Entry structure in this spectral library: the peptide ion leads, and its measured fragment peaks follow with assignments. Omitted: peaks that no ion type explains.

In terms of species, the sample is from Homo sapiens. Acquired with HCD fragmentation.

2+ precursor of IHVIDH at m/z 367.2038
110.072	59	imm(H)
138.066	2	y1-H2O
156.077	80	y1
209.140	10	int(HV-CO)
223.156	20	a2
237.135	17	int(HV)
251.151	100	b2
253.093	17	y2-H2O
271.104	52	y2
310.662	12	y5++
332.209	4	b3-H2O
350.219	27	b3
384.188	23	y3
465.247	25	y4-H2O
483.257	89	y4
578.336	8	b5
602.303	2	y5-H2O
620.313	10	y5
Reliability: high, 98%

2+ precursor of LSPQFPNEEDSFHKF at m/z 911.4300
110.071	5	imm(H)
198.123	13	int(PQ-CO)
201.123	4	b2
226.118	95	int(PQ)
266.161	4	int(HK)
285.134	2	int(FH)
294.181	18	y2
295.141	3	int(SPQ-H2O)
313.151	3	int(SPQ)
373.187	45	int(PQF)
426.234	4	b4
431.238	13	y3
460.218	10	int(SPQF)
555.295	3	b5-H2O
573.304	10	b5
578.306	2	y4
616.270	4	y10-H2O++
625.279	9	y10++
665.334	11	y5
698.808	9	y11++
754.325	8	y12-NH3++
780.364	3	y6
802.366	3	y13-H2O++
802.861	3	y13-NH3++
811.365	90	y13++
854.880	9	y14++
909.412	9	y7
1152.489	10	y9
1231.531	9	y10-H2O
1249.546	100	y10
1396.617	43	y11
Reliability: fairly high, 90%

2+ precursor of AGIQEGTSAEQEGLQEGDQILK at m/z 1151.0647
101.071	55	a2
129.102	24	y1-H2O
130.087	16	y1-NH3
143.118	22	int(GI-CO)
147.113	21	y1
171.113	22	int(GI)
230.113	19	int(QE-CO)
240.099	15	int(QE-H2O)
242.150	95	b3
258.108	70	int(QE)
260.197	45	y2
299.172	21	int(GIQ)
301.113	22	int(GDQ)
315.130	26	int(QEG)
370.209	35	b4
371.193	22	int(IQE)
373.280	19	y3
414.198	23	int(GDQI)
416.176	26	int(QEGT)
428.214	17	int(GIQE)
430.157	29	int(QEGD)
484.315	22	y4-NH3
499.250	28	b5
501.339	43	y4
539.245	28	b6-NH3
616.364	15	y5
673.388	93	y6
726.344	16	b8-H2O
802.433	79	y7
913.462	48	y8-NH3
930.491	65	y8
1043.578	19	y9
1100.593	100	y10
1229.639	51	y11
1340.666	30	y12-NH3
1357.689	25	y12
1486.734	43	y13
1557.775	29	y14
1558.776	33	y14 isotope
1644.803	28	y15
1802.883	18	y17
Reliability: high, 99%

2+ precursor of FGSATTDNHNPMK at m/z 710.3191
104.053	8	imm(M)
110.071	37	imm(H)
120.081	100	imm(F)
129.102	34	y1-H2O
130.087	13	y1-NH3
147.113	33	y1
159.076	9	int(SA)
177.102	11	a2
205.097	49	b2
229.100	8	int(PM)
274.118	23	b3-H2O
278.154	8	y2
292.128	32	b3
375.206	43	y3
428.191	6	y7++
489.248	24	y4
523.215	7	b10++
529.234	10	y9++
556.248	8	y10-NH3++
564.758	21	y10++
608.270	10	y11++
627.782	6	y12-H2O++
636.791	37	y12++
740.347	9	y6
855.362	18	y7
931.392	8	b9
956.422	54	y8
1040.451	8	y9-NH3
1045.438	10	b10
1057.464	38	y9
1128.512	19	y10
1272.559	9	y12
Reliability: high, 99%